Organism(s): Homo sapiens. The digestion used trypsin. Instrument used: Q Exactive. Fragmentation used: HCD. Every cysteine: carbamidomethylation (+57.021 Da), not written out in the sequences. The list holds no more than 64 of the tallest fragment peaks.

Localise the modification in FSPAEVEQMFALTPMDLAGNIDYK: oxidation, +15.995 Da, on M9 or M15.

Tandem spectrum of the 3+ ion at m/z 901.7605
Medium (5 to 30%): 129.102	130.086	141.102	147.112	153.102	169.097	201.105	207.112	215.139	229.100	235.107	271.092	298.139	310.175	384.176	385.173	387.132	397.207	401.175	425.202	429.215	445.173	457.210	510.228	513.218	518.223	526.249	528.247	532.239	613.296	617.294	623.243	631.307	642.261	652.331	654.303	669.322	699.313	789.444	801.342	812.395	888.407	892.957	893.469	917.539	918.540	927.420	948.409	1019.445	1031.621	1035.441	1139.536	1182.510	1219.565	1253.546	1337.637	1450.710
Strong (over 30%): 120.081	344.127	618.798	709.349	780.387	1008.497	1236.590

M9 accounts for y11 2+ at 618.798, y10 at 1139.536 and y11 at 1236.590, which M15 cannot do. The site is M9, that is, FSPAEVEQM[Oxidation]FALTPMDLAGNIDYK.

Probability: 99%
Peak identities:
immonium F: 120.081
y1-H2O: 129.102
y1-NH3: 130.086
int PA-CO: 141.102
y1: 147.112
int PA: 169.097
int PM-CO: 201.105
a2: 207.112
int LT: 215.139
int PM: 229.100
b2: 235.107
int PAE: 298.139
y2: 310.175
int PMD: 344.127
int SPAE: 385.173
int PAEV: 397.207
y3: 425.202
int TPMD: 445.173
int PMDL: 457.210
int PAEVE: 526.249
int PMDLA: 528.247
b5: 532.239
b6-H2O: 613.296
y11 2+: 618.798
b6: 631.307
y5: 652.331
int PAEVEQ: 654.303
y12 2+: 669.322
y6: 709.349
y7: 780.387
b8: 888.407
y8: 893.469
y9: 1008.497
b9: 1035.441
y10: 1139.536
b10: 1182.510
y11-NH3: 1219.565
y11: 1236.590
b11: 1253.546
y12: 1337.637
y13: 1450.710